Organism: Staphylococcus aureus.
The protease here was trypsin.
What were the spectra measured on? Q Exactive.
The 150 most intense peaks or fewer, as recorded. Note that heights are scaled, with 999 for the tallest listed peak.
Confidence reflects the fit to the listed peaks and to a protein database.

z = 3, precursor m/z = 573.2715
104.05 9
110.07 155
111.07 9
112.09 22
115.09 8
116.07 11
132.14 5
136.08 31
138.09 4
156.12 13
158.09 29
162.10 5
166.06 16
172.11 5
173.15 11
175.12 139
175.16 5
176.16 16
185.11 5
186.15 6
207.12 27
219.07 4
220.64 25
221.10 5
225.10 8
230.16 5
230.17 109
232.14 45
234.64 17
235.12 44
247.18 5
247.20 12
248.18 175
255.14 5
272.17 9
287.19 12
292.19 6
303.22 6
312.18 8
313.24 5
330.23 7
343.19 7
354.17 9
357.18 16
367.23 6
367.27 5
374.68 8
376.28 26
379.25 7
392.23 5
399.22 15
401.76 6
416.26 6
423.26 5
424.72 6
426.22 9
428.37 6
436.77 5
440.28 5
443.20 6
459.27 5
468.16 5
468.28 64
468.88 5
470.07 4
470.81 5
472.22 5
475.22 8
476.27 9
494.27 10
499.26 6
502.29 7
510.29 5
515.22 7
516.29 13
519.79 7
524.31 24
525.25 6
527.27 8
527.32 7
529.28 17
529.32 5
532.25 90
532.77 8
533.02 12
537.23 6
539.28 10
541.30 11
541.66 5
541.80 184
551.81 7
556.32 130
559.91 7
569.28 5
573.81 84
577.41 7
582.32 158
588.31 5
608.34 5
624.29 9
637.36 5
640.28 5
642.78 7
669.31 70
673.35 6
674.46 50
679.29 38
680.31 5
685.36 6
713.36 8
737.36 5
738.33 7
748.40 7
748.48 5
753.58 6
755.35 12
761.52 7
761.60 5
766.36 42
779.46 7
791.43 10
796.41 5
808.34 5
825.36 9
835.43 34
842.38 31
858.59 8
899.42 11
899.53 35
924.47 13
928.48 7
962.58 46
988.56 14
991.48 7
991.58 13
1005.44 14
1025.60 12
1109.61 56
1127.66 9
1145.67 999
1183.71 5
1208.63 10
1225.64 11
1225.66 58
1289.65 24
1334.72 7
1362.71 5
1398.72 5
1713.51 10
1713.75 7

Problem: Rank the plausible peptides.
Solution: [TMT6plex]-THNMYSNNTNHR [very strong, 99%]

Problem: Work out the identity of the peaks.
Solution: 104.05 (immonium M) | 110.07 (immonium H) | 111.07 (immonium H 13C) | 112.09 (immonium R-NH3) | 136.08 (immonium Y) | 158.09 (y1-NH3) | 175.12 (y1) | 230.17 (cleaved tag) | 234.64 (b2++) | 303.22 (a1) | 312.18 (y2) | 357.18 (b4++) | 426.22 (y3) | 440.28 (a2) | 468.28 (b2) | 527.27 (y4) | 582.32 (b3) | 624.29 (y5-NH3) | 685.36 (a4) | 713.36 (b4) | 738.33 (y6-NH3) | 755.35 (y6) | 825.36 (y7-NH3) | 842.38 (y7) | 1005.44 (y8)

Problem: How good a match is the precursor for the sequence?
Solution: The calculated value is m/z 573.2724, and the resulting error is -1.6 ppm.